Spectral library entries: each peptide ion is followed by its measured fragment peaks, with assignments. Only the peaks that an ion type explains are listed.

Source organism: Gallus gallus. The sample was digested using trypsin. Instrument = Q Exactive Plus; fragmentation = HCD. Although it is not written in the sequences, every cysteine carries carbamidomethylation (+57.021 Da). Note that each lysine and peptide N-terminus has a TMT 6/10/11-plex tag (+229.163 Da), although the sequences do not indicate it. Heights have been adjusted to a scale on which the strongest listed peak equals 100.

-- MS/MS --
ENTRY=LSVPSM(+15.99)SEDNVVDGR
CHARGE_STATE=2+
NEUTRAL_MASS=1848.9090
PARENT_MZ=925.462
158.092 3 = y1-NH3
175.119 5 = y1
230.170 21 = intact tag
232.140 41 = y2
315.259 8 = a1
343.253 13 = b1
347.167 2 = y3
430.285 30 = b2
501.359 18 = a3
511.343 6 = b3-H2O
529.355 25 = b3
659.342 18 = y6
713.433 3 = b5
893.460 100 = prec-CH4SO 2+
990.442 5 = y9
1257.569 29 = y12-CH4SO
1321.547 5 = y12
Conf.: 99%

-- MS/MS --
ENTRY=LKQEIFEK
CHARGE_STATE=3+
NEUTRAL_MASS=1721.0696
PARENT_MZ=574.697
120.081 11 = immonium F
230.170 100 = intact tag
315.259 9 = a1
343.252 17 = b1
350.759 15 = b2 2+
376.275 42 = y1
414.790 13 = b3 2+
479.309 86 = b4 2+
505.318 29 = y2
535.850 35 = b5 2+
568.693 9 = prec-H2O 3+
569.023 14 = prec-NH3 3+
609.384 14 = b6 2+
652.384 55 = y3
673.906 19 = b7 2+
690.417 27 = y7 2+
765.468 20 = y4
894.512 9 = y5
957.604 15 = b4
1005.548 6 = y6-NH3
1022.563 11 = y6
1217.757 7 = b6
Conf.: 99%

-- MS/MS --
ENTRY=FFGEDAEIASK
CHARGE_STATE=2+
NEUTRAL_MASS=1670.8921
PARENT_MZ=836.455
102.056 4 = immonium E
120.081 10 = immonium F
230.170 100 = intact tag
349.242 11 = a1
376.275 66 = y1
377.237 16 = b1
463.307 23 = y2
524.306 8 = b2
534.342 15 = y3
647.430 8 = y4
710.375 6 = b4
825.396 20 = b5
847.503 10 = y6
1025.475 13 = b7
1138.550 11 = b8
1148.598 7 = y9
1209.592 5 = b9
1295.661 9 = y10
1296.645 6 = b10
Conf.: 99%

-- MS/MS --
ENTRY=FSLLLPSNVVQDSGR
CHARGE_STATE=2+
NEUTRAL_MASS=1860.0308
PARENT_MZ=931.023
112.087 3 = immonium R-NH3
157.108 4 = y1-H2O
158.092 9 = y1-NH3
175.118 15 = y1
215.114 3 = y2-NH3
230.169 66 = intact tag
232.140 4 = y2
281.123 4 = PSN-H2O internal
299.134 7 = PSN internal
302.145 4 = y3-NH3
319.171 74 = y3
349.243 22 = a1
377.236 32 = b1
398.203 7 = PSNV internal
434.199 6 = y4
436.275 7 = a2
446.262 4 = b2-H2O
464.269 46 = b2
497.271 4 = PSNVV internal
545.230 5 = y5-NH3
549.359 14 = a3
559.341 9 = b3-H2O
562.257 3 = y5
577.353 70 = b3
661.327 5 = y6
662.443 9 = a4
690.437 89 = b4
775.521 6 = a5
803.520 75 = b5
922.516 13 = prec-NH3 2+
961.464 6 = y9
987.612 3 = b7
1040.510 3 = y10-H2O
1041.500 11 = y10-NH3
1058.519 100 = y10
1101.642 5 = b8
1171.603 30 = y11
1200.707 5 = b9
1284.691 22 = y12
1397.758 11 = y13
1484.786 18 = y14
1542.848 4 = b12
Conf.: 99%

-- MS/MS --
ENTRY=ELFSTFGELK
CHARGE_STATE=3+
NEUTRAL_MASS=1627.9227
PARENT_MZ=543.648
102.055 6 = immonium E
120.081 100 = immonium F
159.076 3 = GE-CO internal
187.071 7 = GE internal
205.096 7 = FG internal
230.169 14 = intact tag
245.182 2 = y2 2+
331.218 4 = a1
334.139 3 = FGE internal
359.211 12 = b1
376.275 56 = y1
444.300 3 = a2
472.295 32 = b2
489.358 38 = y2
591.369 5 = a3
600.389 2 = y3-H2O
618.402 11 = y3
619.362 21 = b3
657.404 3 = y4-H2O
675.423 33 = y4
678.398 3 = a4
688.384 14 = b4-H2O
706.398 18 = b4
779.450 7 = a5
789.432 28 = b5-H2O
807.443 19 = b5
822.487 5 = y5
936.503 1 = b6-H2O
954.505 2 = b6
1011.532 4 = b7
1140.566 5 = b8
Conf.: 99%